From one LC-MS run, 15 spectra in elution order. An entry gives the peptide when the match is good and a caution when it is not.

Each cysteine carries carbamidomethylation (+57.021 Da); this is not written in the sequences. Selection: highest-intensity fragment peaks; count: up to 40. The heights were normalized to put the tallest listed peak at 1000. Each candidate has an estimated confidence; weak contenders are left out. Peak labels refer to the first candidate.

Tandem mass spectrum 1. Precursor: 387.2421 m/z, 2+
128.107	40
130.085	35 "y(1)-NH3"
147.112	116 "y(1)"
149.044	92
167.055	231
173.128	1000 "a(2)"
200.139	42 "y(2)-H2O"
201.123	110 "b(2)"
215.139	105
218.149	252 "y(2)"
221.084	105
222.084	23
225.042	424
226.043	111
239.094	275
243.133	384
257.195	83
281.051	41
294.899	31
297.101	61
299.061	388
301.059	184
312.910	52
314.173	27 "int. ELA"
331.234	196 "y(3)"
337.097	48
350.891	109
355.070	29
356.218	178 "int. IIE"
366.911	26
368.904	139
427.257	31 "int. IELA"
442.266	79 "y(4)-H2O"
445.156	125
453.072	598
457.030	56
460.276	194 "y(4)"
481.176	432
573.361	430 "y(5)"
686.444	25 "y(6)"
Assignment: SIIELAK
Chance of being right: 95%
Mass error: +0.2 ppm | From protein: Probable branched-chain-amino-acid aminotransferase (ilvE, P63512)

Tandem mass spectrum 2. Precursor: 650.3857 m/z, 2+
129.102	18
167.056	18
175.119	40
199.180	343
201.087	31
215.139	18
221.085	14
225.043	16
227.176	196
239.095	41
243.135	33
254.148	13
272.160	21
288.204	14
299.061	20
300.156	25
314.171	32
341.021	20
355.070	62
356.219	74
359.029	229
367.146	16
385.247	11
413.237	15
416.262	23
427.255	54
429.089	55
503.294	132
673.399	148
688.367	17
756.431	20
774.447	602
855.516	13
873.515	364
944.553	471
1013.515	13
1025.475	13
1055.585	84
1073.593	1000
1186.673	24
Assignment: unidentified

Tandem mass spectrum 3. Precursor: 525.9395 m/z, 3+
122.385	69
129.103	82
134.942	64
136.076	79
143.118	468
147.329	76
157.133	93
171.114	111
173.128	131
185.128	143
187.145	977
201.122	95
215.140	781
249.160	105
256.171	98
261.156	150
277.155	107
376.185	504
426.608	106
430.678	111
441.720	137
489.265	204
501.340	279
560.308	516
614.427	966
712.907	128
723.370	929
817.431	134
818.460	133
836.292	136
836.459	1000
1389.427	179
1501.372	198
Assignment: none found

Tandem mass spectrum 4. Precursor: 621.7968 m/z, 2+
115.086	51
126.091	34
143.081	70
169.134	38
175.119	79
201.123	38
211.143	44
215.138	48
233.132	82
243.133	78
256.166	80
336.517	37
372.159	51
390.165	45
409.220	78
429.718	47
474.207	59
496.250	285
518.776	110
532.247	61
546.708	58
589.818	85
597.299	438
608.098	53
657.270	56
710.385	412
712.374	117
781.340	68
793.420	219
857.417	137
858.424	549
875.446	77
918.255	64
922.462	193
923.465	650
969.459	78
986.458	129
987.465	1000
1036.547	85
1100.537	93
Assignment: unknown

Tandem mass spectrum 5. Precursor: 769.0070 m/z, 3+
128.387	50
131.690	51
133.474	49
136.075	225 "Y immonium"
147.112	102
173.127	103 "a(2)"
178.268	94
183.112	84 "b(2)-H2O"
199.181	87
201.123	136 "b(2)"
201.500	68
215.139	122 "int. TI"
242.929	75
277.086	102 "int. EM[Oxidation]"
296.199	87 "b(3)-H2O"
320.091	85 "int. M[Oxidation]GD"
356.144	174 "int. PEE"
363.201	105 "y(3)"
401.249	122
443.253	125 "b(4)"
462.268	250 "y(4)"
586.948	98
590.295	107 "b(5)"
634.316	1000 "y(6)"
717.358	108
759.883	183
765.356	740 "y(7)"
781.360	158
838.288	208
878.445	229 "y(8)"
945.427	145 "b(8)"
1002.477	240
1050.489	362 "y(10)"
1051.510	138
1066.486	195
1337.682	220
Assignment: VTIEM[Oxidation]PEEYM[Oxidation]GDIMGDVTSR
Chance of being right: 99%
Mass error: +1.4 ppm

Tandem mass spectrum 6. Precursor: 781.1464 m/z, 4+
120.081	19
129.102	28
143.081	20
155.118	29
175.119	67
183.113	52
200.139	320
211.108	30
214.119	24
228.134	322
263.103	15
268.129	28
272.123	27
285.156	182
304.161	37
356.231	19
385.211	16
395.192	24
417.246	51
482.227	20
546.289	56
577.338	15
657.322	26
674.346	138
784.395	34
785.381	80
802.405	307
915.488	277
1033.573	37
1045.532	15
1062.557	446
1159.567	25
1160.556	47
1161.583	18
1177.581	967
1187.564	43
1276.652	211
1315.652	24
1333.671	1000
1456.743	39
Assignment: unidentified

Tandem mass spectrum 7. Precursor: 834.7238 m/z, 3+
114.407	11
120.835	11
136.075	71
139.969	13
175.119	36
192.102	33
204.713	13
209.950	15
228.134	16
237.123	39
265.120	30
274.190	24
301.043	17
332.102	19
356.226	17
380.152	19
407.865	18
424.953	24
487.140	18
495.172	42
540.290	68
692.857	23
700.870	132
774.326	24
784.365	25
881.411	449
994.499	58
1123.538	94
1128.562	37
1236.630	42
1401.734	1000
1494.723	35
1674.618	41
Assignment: unassigned

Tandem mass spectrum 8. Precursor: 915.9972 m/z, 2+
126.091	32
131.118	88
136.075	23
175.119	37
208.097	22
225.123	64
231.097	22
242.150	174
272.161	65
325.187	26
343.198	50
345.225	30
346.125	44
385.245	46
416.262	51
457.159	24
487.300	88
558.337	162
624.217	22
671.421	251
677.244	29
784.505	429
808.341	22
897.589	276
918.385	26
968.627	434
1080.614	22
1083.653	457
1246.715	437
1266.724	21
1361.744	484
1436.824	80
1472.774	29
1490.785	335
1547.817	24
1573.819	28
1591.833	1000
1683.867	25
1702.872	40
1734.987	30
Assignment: unassigned

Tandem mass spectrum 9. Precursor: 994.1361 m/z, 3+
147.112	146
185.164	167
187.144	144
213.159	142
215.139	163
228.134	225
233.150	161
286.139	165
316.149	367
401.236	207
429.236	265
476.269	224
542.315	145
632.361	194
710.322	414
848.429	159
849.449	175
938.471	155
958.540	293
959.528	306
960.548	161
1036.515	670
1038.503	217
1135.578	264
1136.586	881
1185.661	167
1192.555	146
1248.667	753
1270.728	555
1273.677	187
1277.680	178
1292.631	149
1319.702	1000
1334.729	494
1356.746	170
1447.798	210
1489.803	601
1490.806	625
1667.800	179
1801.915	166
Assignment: no peptide assigned

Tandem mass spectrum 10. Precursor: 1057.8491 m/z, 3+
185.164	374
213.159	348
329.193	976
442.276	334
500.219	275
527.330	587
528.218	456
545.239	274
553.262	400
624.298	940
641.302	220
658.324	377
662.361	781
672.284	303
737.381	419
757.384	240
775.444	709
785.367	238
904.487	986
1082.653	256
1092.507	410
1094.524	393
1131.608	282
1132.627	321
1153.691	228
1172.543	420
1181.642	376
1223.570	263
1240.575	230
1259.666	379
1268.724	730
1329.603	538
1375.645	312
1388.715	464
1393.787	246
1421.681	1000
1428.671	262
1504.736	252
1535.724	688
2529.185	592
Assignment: unassigned

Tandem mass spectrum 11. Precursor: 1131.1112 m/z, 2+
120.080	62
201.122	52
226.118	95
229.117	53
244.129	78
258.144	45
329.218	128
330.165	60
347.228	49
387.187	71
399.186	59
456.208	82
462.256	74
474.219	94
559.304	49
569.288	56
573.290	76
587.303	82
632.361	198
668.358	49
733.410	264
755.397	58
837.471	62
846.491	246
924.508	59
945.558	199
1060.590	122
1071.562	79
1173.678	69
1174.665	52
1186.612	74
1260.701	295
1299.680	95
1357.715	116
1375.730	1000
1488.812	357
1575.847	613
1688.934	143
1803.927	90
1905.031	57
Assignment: unknown
Some peaks fit a peptide that may have been co-isolated: VSGITDLSINSIDVLTGLDTVK, 2+, precursor 1130.62. Ions: 244.129 [b(3)], 347.228 [y(3)], 462.256 [y(4)], 573.290 [b(6)], 632.361 [y(6)], 733.410 [y(7)], 846.491 [y(8)], 945.558 [y(9)], 1060.590 [y(10)], 1173.678 [y(11)], 1260.701 [y(12)]

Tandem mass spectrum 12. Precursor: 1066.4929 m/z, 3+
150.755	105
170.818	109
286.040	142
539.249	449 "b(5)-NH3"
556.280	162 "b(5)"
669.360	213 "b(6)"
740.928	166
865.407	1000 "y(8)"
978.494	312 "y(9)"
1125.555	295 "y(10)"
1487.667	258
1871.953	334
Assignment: QLENAIEIAGNAGDDVSEDMFIGMQTSVDK
Chance of being right: 60%

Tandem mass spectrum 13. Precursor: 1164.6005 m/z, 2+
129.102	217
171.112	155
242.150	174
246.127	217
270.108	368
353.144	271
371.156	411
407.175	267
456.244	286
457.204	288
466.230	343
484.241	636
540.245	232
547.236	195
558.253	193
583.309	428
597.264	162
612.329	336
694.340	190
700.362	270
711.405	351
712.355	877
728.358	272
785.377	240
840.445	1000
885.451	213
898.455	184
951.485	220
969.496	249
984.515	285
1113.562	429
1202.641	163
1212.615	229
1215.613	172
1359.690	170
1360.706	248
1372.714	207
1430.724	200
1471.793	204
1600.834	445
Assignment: not identified

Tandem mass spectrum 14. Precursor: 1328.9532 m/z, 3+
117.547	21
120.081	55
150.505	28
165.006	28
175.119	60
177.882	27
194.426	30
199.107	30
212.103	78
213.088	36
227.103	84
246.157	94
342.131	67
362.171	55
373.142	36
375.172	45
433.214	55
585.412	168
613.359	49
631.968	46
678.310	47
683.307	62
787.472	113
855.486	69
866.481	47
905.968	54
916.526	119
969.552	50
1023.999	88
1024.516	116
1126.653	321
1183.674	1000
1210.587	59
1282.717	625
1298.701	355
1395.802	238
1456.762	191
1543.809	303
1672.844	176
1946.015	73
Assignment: no peptide assigned

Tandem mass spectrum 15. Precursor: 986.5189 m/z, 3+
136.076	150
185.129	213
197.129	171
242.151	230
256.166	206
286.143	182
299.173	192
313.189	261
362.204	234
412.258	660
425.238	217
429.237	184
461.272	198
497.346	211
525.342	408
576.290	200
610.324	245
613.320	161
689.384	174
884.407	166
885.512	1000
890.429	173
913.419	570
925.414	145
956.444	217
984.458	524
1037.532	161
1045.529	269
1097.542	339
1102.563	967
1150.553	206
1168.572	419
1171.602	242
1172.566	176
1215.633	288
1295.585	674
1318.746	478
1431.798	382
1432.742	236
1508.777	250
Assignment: unassigned

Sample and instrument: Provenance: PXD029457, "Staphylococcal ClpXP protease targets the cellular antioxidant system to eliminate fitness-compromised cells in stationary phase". The sample material stems from Staphylococcus aureus. The digestion used trypsin. For these measurements the instrument was Orbitrap Fusion Lumos.